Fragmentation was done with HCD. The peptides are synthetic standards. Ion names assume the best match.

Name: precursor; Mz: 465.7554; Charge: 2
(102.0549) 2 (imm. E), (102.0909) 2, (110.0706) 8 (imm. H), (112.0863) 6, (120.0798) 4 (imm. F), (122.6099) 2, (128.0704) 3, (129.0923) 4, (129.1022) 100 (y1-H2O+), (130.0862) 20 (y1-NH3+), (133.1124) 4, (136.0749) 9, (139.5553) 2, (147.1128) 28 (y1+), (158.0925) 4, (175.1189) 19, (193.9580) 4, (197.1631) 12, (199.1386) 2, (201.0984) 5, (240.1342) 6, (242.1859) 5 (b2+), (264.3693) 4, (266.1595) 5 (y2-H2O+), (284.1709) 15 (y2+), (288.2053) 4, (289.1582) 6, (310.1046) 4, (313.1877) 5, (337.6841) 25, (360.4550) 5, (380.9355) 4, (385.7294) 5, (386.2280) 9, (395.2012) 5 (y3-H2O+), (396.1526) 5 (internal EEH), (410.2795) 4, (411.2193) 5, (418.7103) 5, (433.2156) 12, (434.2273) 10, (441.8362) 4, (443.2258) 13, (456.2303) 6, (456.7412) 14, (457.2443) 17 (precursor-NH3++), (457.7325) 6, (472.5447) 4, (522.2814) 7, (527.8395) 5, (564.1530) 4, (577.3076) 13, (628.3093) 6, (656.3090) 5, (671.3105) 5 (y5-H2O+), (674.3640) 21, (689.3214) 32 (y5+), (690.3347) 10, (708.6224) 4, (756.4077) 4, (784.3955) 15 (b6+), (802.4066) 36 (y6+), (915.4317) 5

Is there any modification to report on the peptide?
No, none.

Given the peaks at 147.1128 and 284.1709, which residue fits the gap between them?
They sit 137.0581 apart, and that matches histidine (H) (residue mass 137.0589).

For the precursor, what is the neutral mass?
Applying (m/z − 1.00728) × 2 yields 929.496 Da.

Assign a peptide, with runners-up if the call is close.
KLFEEHK
Estimated probability: 0.90

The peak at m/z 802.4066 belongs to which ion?
That's y6+ at m/z 802.4066, in other words the last 6 residues (LFEEHK), charge 1+.